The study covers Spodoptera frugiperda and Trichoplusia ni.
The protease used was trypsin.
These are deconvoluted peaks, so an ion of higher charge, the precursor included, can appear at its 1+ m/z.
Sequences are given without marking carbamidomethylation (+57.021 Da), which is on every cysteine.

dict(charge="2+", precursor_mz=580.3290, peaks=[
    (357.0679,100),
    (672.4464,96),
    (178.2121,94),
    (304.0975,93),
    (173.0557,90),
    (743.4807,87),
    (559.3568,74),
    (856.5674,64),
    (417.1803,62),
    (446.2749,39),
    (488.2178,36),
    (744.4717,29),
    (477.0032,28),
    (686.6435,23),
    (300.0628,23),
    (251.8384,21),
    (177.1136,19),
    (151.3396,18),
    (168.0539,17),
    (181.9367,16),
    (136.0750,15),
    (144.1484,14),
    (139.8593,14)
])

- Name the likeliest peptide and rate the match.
  (+43.01)-EMLAILGTLR
How sure: 90%

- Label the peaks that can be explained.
  173.0557 is b1+, 304.0975 is b2+, 417.1803 is b3+, 446.2749 is y4+, 488.2178 is b4+, 559.3568 is y5+, 672.4464 is y6+, 743.4807 is y7+, 856.5674 is y8+

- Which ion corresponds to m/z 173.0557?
  The signal at m/z 173.0557 is annotated b1+: the first residue (E), charge 1+.

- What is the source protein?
  SFRICE_018160 (SFRICE_018160, A0A2H1VR70, Spodoptera frugiperda), residues 578 to 587 (not unique: other genes encoding it, 2).